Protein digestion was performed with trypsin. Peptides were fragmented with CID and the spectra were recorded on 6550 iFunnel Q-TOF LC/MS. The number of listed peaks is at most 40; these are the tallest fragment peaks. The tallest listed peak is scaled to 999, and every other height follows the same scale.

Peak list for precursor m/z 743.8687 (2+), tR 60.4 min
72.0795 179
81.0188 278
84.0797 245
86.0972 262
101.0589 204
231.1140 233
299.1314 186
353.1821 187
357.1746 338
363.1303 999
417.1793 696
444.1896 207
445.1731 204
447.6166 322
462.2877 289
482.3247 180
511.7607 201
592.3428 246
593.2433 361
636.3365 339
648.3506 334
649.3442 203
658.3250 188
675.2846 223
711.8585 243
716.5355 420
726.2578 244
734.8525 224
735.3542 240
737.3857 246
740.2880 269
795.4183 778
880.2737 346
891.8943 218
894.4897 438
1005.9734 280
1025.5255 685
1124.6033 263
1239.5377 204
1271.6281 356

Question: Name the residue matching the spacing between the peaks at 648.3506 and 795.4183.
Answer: The observed gap, 147.0677, agrees with the residue mass of phenylalanine (F), 147.0684.

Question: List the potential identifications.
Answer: TNM[+15.9949]VMVFGEITTK (99%)

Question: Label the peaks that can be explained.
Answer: 462.2877 is y4 | 648.3506 is y6 | 795.4183 is y7 | 894.4897 is y8 | 1025.5255 is y9 | 1124.6033 is y10 | 1271.6281 is y11 | 363.1303 is b3 | 593.2433 is b5 | 299.1314 is b3-CH4SO | 444.1896 is b4-H2O | 445.1731 is b4-NH3 | 675.2846 is b6-NH3 | 711.8585 is parent-CH4SO 2+ | 734.8525 is parent-H2O 2+ | 735.3542 is parent-NH3 2+ | 231.1140 is VM internal | 72.0795 is imm(V) | 84.0797 is imm(K-NH3) | 86.0972 is imm(L/I)

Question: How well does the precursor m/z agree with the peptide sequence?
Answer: The deviation from the calculated m/z of 743.8676 is +1.4 ppm.

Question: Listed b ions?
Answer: b3 and b5.

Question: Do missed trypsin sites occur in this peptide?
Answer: None.

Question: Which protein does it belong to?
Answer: S-adenosylmethionine synthase (L484_013867, W9QYE6, Morus notabilis), residues 48 to 60; it is shared, with other genes numbering 2.